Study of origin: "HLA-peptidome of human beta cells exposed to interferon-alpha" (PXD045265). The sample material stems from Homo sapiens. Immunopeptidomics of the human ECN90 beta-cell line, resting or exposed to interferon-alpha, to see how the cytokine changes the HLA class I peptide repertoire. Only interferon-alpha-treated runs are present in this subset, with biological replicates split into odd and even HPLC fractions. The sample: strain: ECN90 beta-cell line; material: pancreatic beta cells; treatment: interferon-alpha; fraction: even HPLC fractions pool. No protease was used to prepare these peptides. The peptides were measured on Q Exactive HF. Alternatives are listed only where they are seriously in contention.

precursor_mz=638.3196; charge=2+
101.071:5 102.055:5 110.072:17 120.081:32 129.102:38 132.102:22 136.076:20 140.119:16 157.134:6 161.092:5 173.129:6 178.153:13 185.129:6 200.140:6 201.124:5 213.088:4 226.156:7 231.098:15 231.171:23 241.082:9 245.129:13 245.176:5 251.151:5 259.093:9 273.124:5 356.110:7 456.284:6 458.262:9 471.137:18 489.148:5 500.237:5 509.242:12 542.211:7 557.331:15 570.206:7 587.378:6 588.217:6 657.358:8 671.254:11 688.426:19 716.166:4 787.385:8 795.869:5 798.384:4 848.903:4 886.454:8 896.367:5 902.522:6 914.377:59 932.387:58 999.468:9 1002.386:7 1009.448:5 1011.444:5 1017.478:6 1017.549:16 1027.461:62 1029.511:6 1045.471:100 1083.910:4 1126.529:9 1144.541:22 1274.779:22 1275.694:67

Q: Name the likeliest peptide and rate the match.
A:
1. EEDDVTKDIVL (99%)

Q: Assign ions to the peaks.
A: b9 = 1045.471; b9-H2O = 1027.461; b8-H2O = 914.377; b8 = 932.387; y2 = 231.171; b10 = 1144.541; y1 = 132.102; y6 = 688.426; b4-H2O = 471.137; y9 = 1017.549; a2 = 231.098; b6-H2O = 671.254; b2-H2O = 241.082; b2 = 259.093; b10-H2O = 1126.529; int. TKDI = 458.262; b3-H2O = 356.110; b5-H2O = 570.206; y5 = 587.378; int. VT-CO = 173.129; a9 = 1017.478; y8 = 902.522; int. KDIV = 456.284; b5 = 588.217; b4 = 489.148; int. VT = 201.124; a1 = 102.055

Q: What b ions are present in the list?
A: b2, b4, b5, b8, b9 and b10.

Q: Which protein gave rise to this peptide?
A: Wolframin (WFS1, O76024), residues 794 to 804.